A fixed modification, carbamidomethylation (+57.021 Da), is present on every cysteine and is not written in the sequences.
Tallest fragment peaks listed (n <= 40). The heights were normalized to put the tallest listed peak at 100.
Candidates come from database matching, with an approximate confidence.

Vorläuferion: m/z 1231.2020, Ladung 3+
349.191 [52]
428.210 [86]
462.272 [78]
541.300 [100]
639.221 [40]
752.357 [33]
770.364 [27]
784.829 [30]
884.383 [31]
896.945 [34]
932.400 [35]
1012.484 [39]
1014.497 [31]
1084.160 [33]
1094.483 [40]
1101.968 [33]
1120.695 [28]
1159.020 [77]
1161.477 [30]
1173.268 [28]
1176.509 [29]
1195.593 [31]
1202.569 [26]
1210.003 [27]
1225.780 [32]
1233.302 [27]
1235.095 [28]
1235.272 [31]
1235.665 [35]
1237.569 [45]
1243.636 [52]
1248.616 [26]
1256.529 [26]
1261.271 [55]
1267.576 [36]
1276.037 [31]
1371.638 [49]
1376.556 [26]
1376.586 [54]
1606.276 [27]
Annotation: 349.191 y3+ +MAK | 462.272 y4+ +L | 884.383 y7+ +CMM | 1376.586 y11+ | 428.210 b4+ | 541.300 b5+ +I | 770.364 b7+ +ND | 752.357 b7-H2O+ | 1012.484 b9-H2O+ | 1256.529 b11-H2O+
Best hit: NEALINDIM(+15.99)EDLDTNQDNQLSFEECMMLMAK
Confidence: about even

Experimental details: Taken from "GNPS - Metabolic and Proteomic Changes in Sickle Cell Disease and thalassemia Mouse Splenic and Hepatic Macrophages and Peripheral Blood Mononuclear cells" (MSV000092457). Species sampled: Mus musculus. The sample: material: spleen macrophages; health: beta-thalassemia; genotype: Hbbth3/+ (heterozygous beta1/beta2 globin deletion). The enzyme used for digestion was trypsin. The instrument in this experiment was timsTOF Pro 2.